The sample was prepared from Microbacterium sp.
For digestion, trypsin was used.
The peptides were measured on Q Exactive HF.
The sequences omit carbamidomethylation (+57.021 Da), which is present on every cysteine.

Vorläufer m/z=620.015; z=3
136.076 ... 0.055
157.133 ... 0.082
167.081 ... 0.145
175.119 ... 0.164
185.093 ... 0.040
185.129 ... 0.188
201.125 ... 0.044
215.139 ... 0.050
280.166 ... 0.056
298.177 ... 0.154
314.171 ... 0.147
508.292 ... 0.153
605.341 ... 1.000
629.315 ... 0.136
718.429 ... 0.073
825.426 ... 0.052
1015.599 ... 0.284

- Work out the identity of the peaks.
  - y1 +R, 175.119
- y4 +GYL, 508.292
- y5 +P, 605.341
- y6 +L, 718.429
- y9 +PSL, 1015.599
- b2 +LA, 185.129
- b3 +E, 314.171
- b6 +LSD, 629.315
- b8-H2O, 825.426
- a2, 157.133
- int PS-H2O, 167.081
- int PS, 185.093
- int LS, 201.125
- int IT, 215.139
- int PSL-H2O, 280.166
- int PSL, 298.177
- immonium Y, 136.076

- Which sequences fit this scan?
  {"LAELSDITPSLLPGYLR": "99%"}

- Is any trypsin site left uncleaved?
  None.

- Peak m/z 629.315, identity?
  The annotation at m/z 629.315 is b6, which stands for the first 6 residues (LAELSD), charge 1+.

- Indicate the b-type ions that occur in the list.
  b2, b3 and b6.